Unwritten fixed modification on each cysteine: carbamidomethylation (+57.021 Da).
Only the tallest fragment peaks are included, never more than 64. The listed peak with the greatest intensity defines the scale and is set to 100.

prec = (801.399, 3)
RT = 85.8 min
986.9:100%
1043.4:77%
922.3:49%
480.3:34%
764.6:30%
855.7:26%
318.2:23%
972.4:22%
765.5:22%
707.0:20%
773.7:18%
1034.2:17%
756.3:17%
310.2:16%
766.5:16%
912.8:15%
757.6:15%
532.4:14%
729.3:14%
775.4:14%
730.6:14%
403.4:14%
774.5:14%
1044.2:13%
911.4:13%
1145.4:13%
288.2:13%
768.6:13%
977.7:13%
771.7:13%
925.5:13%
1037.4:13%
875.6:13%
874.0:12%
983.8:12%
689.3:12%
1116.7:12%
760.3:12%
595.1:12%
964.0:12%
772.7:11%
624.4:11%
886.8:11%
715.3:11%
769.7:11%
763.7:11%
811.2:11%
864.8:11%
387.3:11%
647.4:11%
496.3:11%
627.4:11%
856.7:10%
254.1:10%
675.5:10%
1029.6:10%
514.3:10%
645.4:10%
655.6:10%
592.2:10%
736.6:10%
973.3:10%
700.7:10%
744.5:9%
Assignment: LGM(+15.99)LEDTVDTEAQKFIDAVYK
Certainty: 99%
Chemical formula: C106H168N24O37S
Matched intensity: 46%
Bond coverage: 12 of 20
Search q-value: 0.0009
Order not fixed by the main ion series: T7-V8, T10-E11, A12-Q13, K14-D17, A18-V19, Y20-K21
Fragment matches: y(2) (310.2) | b(3) (318.2) | y(4) (480.3) | y(10)++ (592.2) | b(6) (675.5) | y(12)++ (707.0) | y(13)++ (764.6) | y(7) or y(15)-H2O++ (855.7) | y(15)++ (864.8) | b(8) (875.6) | y(16)++ (922.3) | b(9)-H2O (972.4) | b(9)-H2O 13C (973.3) | y(8) (983.8) | y(17)++ (986.9) | y(18)++ (1043.4) | y(19)++ (1116.7) | y(20)++ (1145.4)

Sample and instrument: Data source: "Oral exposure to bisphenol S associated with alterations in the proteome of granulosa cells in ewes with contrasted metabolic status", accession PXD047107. Sample origin: Ovis aries. Experimental condition: strain: Ile-de-France; material: granulosa cells from preovulatory follicles; fraction: gel band 3. Peptides were generated by digestion with trypsin. Measured on LTQ Orbitrap Velos. Low-resolution MS/MS; allow 0.5 m/z on fragment masses.